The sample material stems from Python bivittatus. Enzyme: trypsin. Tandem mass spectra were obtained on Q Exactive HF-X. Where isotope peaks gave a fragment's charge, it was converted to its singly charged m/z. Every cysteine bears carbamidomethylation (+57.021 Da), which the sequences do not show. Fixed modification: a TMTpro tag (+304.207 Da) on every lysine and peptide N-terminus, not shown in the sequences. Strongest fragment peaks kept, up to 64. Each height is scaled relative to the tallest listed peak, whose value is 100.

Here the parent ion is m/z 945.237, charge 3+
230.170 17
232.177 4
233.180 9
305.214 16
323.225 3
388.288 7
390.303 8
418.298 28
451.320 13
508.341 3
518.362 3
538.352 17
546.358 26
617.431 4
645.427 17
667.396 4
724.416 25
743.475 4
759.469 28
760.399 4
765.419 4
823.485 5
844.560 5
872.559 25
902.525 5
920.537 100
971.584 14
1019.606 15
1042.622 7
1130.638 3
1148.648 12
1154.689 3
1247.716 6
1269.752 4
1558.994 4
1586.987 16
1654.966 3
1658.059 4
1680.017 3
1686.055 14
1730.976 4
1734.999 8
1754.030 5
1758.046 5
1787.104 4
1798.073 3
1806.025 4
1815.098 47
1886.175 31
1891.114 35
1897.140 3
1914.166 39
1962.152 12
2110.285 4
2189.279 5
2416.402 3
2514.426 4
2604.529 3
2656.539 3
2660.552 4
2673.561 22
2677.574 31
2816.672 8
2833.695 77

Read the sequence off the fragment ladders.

The precursor's neutral mass is 2832.689 Da, given m/z 945.237 and charge 3+.

Start at 19.018 (water plus a proton) and follow the y series from the C-terminus:
y1 451.320: +432.302 = K(+304.21)
y2 538.352: +87.032 = S
y3 667.396: +129.044 = E
y4 724.416: +57.020 = G
y5 823.485: +99.069 = V
y6 920.537: +97.052 = P
y7 1019.606: +99.069 = V
y8 1148.648: +129.042 = E
y9 1247.716: +99.068 = V
y10 1680.017: +432.301 = K(+304.21)
y12 1891.114: +211.097 = tentatively N + P, order unknown
y13 1962.152: +71.038 = A
y15 2189.279: +227.127 = tentatively A + R, or L/I + N, or Q + V, order unknown
y17 2416.402: +227.123 = tentatively A + R, or L/I + N, or Q + V, order unknown
Final y -> MH+: 417.29 = L/I with the terminal +304.21

b fragments, read from the N-terminus, starting with one proton (1.007):
b1 418.298: +417.291 = L/I with the terminal +304.21
b2 546.358: +128.060 = Q
b3 645.427: +99.069 = V
b4 759.469: +114.042 = N
b5 872.559: +113.090 = L/I
b? 1154.689: +282.130 = an open gap
b? 1586.987: +432.298 = K(+304.21)
b? 1686.055: +99.068 = V
b? 1815.098: +129.043 = E
b? 1914.166: +99.068 = V
b? 2110.285: +196.119 = tentatively P + V, order unknown

That gives LQVNLA{211.097}KVEVPVGESK; these steps do not settle the rest. I and L are not distinguished.

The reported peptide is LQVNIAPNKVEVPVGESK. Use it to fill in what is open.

PN weighs 211.096, for the gap of 211.097.
Total: 2832.689 Da calculated, 2832.689 Da from the precursor.

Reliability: very high
Explained peaks:
| m/z | ion |
|---|---|
| 920.537 | y6 |
| 2833.695 | precursor |
| 1815.098 | b11 |
| 1914.166 | b12 |
| 1891.114 | y12 |
| 1886.175 | a12 |
| 418.298 | b1 |
| 759.469 | b4 |
| 546.358 | b2 |
| 872.559 | b5 |
| 724.416 | y4 |
| 538.352 | y2 |
| 645.427 | b3 |
| 1586.987 | b9 |
| 305.214 | cleaved tag |
| 1019.606 | y7 |
| 1686.055 | b10 |
| 971.584 | internal PNKVEV |
| 451.320 | y1 |
| 1962.152 | y13 |
| 1148.648 | y8 |
| 390.303 | a1 |
| 1247.716 | y9 |
| 2189.279 | y15 |
| 902.525 | y6-H2O |
| 844.560 | a5 |
| 823.485 | y5 |
| 1558.994 | a9 |
| 1787.104 | a11 |
| 743.475 | internal PNKV |
| 667.396 | y3 |
| 1658.059 | a10 |
| 617.431 | a3 |
| 2110.285 | b14 |
| 1680.017 | y10 |
| 1798.073 | b11-NH3 |
| 1897.140 | b12-NH3 |
| 1154.689 | b8 |
| 2416.402 | y17 |
| 1130.638 | y8-H2O |
| 518.362 | a2 |